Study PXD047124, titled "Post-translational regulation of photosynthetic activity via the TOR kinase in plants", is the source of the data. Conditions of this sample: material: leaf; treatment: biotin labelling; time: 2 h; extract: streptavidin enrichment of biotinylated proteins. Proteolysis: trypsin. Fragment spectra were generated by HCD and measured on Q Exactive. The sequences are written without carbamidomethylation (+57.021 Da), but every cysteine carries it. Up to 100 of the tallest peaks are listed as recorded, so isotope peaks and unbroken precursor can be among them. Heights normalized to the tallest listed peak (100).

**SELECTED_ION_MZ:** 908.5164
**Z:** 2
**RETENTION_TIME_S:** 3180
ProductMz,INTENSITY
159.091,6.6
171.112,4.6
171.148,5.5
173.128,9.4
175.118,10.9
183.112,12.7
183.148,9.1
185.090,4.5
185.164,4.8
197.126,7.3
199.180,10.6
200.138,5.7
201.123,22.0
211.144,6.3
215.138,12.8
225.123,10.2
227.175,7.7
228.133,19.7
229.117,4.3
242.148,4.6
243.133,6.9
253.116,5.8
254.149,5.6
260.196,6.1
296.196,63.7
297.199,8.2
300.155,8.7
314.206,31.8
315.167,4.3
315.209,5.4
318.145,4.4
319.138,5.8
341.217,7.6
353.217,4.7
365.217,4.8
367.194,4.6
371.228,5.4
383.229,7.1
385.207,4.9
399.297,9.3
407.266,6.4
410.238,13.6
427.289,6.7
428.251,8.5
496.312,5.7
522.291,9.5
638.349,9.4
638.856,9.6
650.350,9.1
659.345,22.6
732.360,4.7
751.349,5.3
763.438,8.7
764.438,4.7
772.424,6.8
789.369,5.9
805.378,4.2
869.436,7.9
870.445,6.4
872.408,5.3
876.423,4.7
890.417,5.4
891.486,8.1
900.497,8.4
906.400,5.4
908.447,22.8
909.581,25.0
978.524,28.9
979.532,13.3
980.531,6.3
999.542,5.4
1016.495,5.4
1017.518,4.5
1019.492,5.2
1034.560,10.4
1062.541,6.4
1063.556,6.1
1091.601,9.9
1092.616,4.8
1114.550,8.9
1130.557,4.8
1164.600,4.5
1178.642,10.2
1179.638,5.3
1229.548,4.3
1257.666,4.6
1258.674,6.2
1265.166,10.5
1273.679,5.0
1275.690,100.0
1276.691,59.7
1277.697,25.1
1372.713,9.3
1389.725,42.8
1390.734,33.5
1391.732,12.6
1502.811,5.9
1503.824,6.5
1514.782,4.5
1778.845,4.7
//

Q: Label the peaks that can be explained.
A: [(260.196, "y2 +LK"), (407.266, "y3 +F"), (522.291, "y4 +D"), (650.350, "y5 +Q"), (763.438, "y6 +L"), (891.486, "y7 +Q"), (978.524, "y8 +S"), (1091.601, "y9 +L"), (1178.642, "y10 +S"), (1275.690, "y11 +P"), (638.349, "y11++"), (1389.725, "y12 +N"), (1502.811, "y13 +I"), (201.123, "b2 +LS"), (314.206, "b3 +L"), (427.289, "b4 +I"), (1257.666, "y11-H2O"), (1258.674, "y11-NH3"), (1372.713, "y12-NH3"), (183.112, "b2-H2O"), (296.196, "b3-H2O"), (173.128, "a2"), (399.297, "a4"), (185.090, "PS internal"), (199.180, "LI-CO internal"), (200.138, "IN-CO internal"), (227.175, "LI internal"), (228.133, "IN internal"), (242.148, "QL internal"), (341.217, "LIN internal"), (385.207, "PSLS internal"), (428.251, "SLIN internal"), (297.199, "b3-H2O isotope"), (315.209, "b3 isotope"), (638.856, "y11++ isotope"), (764.438, "y6 isotope"), (979.532, "y8 isotope"), (980.531, "y8 2nd isotope"), (1179.638, "y10 isotope"), (1276.691, "y11 isotope"), (1277.697, "y11 2nd isotope"), (1390.734, "y12 isotope"), (1391.732, "y12 2nd isotope"), (1503.824, "y13 isotope")]

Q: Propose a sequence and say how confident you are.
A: LSLINPSLSQLQDFLK
ID confidence: confident
Could also be: none

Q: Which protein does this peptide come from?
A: phosphoserine phosphatase (LOC104225285, A0A1U7WL00, Nicotiana sylvestris), residues 134 to 149 (not unique: other genes encoding it, 4).

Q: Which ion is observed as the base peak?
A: Assignment for m/z 1275.690: y11, i.e. the last 11 residues (PSLSQLQDFLK), charge 1+.

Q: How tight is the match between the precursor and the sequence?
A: From the calculated m/z, 908.5144, an error of +2.2 ppm follows.

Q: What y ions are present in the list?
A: y2, y3, y4, y5, y6, y7, y8, y9, y10, y11, y12 and y13.